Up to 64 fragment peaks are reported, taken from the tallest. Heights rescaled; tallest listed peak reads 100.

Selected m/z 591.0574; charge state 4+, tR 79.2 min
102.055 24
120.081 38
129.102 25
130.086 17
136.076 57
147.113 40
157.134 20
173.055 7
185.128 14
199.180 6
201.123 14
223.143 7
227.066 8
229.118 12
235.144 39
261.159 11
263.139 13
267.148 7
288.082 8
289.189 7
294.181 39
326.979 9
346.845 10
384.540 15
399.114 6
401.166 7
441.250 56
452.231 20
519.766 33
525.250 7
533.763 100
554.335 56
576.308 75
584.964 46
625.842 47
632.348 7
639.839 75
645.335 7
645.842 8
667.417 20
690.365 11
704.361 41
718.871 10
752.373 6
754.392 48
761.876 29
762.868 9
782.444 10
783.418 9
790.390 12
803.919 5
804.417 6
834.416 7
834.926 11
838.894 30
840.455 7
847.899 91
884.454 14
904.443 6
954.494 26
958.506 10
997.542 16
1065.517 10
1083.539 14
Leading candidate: YRQQGRNYIVEDGDIIFFK [99%]
Elemental formula: C108H161N29O31; Theoretical neutral mass: 2360.1913 Da; Bond coverage: 11 of 18; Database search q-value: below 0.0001; Source protein: Obg-like ATPase 1 (Ola1, Q9CZ30); Taxon: Mus musculus; Precursor neutral mass: 2360.200 Da
Assignments: 147.113 = y_1+; 294.181 = y_2+; 441.250 = y_3+; 554.335 = y_4+; 667.417 = y_5+; 782.444 = y_6+; 954.494 = y_8+; 1083.539 = y_9+; 452.231 = b_7++; 533.763 = b_8++; 639.839 = b_10++; 704.361 = b_11++; 761.876 = b_12++; 790.390 = b_13++; 847.899 = b_14++; 904.443 = b_15++; 129.102 = y_1-H2O+; 130.086 = y_1-NH3+; 1065.517 = y_9-H2O+; 884.454 = y_15-H2O++; 525.250 = b_8-NH3++; 838.894 = b_14-H2O++; 173.055 = internal-DG; 201.123 = internal-VE-CO; 229.118 = internal-VE; 261.159 = internal-IF; 288.082 = internal-DGD; 401.166 = internal-VEDG; 102.055 = imm E; 120.081 = imm F; 136.076 = imm Y

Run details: Sample origin: Mus musculus. The digest was prepared with trypsin. Fragmentation: HCD; instrument: Q Exactive HF.